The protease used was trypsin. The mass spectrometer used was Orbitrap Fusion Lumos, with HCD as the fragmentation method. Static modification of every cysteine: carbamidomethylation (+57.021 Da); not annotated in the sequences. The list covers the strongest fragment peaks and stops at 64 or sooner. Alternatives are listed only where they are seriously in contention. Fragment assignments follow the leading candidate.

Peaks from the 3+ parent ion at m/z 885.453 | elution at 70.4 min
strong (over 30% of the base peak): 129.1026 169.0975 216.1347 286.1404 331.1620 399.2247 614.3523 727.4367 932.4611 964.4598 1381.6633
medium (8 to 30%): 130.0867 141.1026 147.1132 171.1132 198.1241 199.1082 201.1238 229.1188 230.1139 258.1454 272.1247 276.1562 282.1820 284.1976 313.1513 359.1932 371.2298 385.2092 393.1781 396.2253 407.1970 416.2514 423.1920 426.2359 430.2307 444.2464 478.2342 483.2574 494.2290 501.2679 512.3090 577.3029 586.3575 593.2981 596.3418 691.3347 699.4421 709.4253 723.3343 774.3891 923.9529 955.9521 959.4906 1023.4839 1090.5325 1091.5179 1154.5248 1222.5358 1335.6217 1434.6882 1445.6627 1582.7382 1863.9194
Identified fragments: [(147.1132, "y1 +K"), (276.1562, "y2 +E"), (407.1970, "y3 +M"), (478.2342, "y4 +A"), (577.3029, "y5 +V"), (1023.4839, "y9"), (1154.5248, "y10 +M"), (1445.6627, "y13 +PGH"), (723.3343, "y13²⁺"), (964.4598, "y18²⁺"), (216.1347, "b2 +SK"), (331.1620, "b3 +D"), (444.2464, "b4 +I"), (501.2679, "b5 +G"), (614.3523, "b6 +L"), (727.4367, "b7 +I"), (129.1026, "y1-H2O"), (130.0867, "y1-NH3"), (258.1454, "y2-H2O"), (959.4906, "y9-CH4SO"), (1090.5325, "y10-CH4SO"), (1381.6633, "y13-CH4SO"), (691.3347, "y13-CH4SO²⁺"), (1582.7382, "y15-CH4SO"), (1863.9194, "y18-CH4SO"), (932.4611, "y18-CH4SO²⁺"), (955.9521, "y18-NH3²⁺"), (198.1241, "b2-H2O"), (199.1082, "b2-NH3"), (313.1513, "b3-H2O"), (426.2359, "b4-H2O"), (483.2574, "b5-H2O"), (596.3418, "b6-H2O"), (709.4253, "b7-H2O"), (416.2514, "a4"), (586.3575, "a6"), (699.4421, "a7"), (141.1026, "internal-PA-CO"), (169.0975, "internal-PA"), (171.1132, "internal-IG"), (201.1238, "internal-DI-CO"), (229.1188, "internal-DI"), (282.1820, "internal-IPA"), (284.1976, "internal-IGL"), (286.1404, "internal-DIG"), (396.2253, "internal-PAIN"), (399.2247, "internal-DIGL")]
Peptide matches:
  SKDIGLIPAINSPGHMDAM(+15.99)LVAMEK, probability 85%
  SKDIGLIPAINSPGHMDAMLVAM(+15.99)EK, probability 5%
Positional isomers that this scan does not fully resolve.
Formula: C114H192N30O36S3
Matched intensity: 83%
Backbone bonds with an ion: 14 of 24
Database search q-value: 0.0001